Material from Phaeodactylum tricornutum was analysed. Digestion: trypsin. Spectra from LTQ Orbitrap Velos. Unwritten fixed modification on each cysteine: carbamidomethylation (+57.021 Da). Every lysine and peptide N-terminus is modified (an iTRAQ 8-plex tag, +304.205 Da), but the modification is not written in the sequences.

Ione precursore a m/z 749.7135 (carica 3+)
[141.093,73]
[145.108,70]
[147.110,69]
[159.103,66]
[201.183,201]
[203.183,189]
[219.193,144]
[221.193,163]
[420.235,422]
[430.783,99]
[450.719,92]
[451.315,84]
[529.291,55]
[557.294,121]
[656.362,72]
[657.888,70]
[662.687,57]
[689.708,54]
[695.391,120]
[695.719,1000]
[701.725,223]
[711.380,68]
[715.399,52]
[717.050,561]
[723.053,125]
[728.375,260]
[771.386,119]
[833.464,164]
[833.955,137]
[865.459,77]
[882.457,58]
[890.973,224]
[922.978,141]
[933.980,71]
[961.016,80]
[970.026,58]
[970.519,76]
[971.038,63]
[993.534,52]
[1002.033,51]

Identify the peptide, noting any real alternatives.
DHVDELM(+15.99)EIRAS(+79.97)K (0.99)

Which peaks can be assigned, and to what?
420.235 → b1+
430.783 → y5-H3PO4++
450.719 → b5++
451.315 → y1+
557.294 → b2+
656.362 → b3+
717.050 → precursor-H3PO4+++
728.375 → precursor-CH4SO+++
771.386 → b4+
865.459 → y12-H3PO4++

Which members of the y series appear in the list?
y1.

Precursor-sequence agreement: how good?
The calculated m/z comes out at 749.7149, for an error of -1.8 ppm.

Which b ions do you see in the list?
b1, b2, b3, b4 and b5.